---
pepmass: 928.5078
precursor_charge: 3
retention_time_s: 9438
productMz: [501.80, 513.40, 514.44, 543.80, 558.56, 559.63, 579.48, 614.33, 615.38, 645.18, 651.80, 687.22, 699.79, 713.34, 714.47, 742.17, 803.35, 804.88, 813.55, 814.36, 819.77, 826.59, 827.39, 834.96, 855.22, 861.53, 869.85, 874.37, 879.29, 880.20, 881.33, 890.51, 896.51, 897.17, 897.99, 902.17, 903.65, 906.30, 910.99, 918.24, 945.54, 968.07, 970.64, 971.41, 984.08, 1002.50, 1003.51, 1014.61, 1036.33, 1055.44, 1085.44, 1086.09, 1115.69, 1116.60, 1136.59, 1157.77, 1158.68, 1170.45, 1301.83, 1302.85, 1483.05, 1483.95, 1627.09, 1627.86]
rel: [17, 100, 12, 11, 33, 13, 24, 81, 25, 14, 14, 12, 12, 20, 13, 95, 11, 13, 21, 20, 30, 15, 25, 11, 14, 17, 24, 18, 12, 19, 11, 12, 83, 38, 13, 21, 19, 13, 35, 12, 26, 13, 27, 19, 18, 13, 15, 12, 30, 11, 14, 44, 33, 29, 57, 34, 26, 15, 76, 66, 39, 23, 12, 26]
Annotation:
513.40	y4
614.33	y5
826.59	y7
1157.77	y10
579.48	y10^2
1483.05	y13
742.17	y13^2
834.96	y15^2
945.54	b7
1002.50	b8
1115.69	b9
558.56	b9^2
1301.83	b11
906.30	b16^2
1036.33	b18^2
1136.59	b20^2
897.17	b16-H2O^2
970.64	b17-H2O^2
514.44	y4+i
615.38	y5+i
1116.60	b9+i
1158.68	y10+i
1302.85	b11+i
1483.95	y13+i
Hits: {"[+229.1629]-ETLETAAGLGEPDLPSFLVTPIQR": "90%"}
Mods: a TMT 6/10/11-plex tag on the N-terminus; Formula: C122[13C]4H204N29[15N]O40; Calculated mass: 2782.4956 Da; Mass error: +2.2 ppm; Bond coverage: 10 of 23; From protein: Guanine exchange factor for Rac 30 (PAPYR_3064, A0ABQ8UPQ0); Location: 370-393; Protein's organism: Paratrimastix pyriformis; Stretches of unproven order: E1-A7, G10-E11, P12-L14, P15-S16, P21-R24

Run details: The sample under study is from Paratrimastix pyriformis. Recorded for this sample: material: cells; tmt channels: differential centrifugation subcellular fractions (LOPIT). Proteolysis was carried out with trypsin. Recorded with CID fragmentation (instrument: Orbitrap Fusion). The fragment scans are low resolution (about ±0.5 m/z).